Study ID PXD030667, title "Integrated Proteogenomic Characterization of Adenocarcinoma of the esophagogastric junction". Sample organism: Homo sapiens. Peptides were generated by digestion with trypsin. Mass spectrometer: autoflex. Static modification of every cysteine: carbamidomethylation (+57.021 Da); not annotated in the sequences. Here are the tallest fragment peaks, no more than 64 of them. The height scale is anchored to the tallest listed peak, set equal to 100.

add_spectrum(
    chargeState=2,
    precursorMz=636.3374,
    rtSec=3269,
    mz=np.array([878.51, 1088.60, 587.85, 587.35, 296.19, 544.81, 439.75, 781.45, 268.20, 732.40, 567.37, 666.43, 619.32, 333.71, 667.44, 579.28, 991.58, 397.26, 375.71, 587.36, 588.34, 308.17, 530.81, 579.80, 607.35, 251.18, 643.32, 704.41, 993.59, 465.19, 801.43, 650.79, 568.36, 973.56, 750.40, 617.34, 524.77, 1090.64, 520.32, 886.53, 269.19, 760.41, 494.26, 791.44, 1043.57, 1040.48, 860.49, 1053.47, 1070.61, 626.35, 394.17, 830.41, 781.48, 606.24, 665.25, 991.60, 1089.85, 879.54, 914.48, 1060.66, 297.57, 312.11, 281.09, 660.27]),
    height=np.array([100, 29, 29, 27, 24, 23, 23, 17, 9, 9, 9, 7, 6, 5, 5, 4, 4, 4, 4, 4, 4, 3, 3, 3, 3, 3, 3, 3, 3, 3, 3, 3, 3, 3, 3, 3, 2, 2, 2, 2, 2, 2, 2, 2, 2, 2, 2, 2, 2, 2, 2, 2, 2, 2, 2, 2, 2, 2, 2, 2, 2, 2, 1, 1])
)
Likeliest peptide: IS(ph)IPDVGLHLK, probability 99%
Calculated monoisotopic mass: 1270.6686 Da; Share of listed intensity explained: 60%; Backbone bonds with an ion: 7 of 10; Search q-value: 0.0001; Taxon: Homo sapiens; Measured neutral mass: 1270.660 Da; Residues the ladder does not order: G7-L8, H9-K11
Peaks accounted for: y8 = 878.51, precursor-H3PO4 2+ 13C = 587.85, precursor-H3PO4 2+ = 587.35, b3-H3PO4 = 296.19, y8 2+ = 439.75, y7 = 781.45, y5 = 567.37, y6 = 666.43, y6 2+ = 333.71, y3 = 397.26, internal GLH = 308.17, y10-H3PO4 2+ = 530.81, y10 2+ = 579.80, b6-H3PO4 = 607.35, y8-H2O = 860.49, b3 = 394.17, b5 = 606.24, y9 = 991.60, b2 = 281.09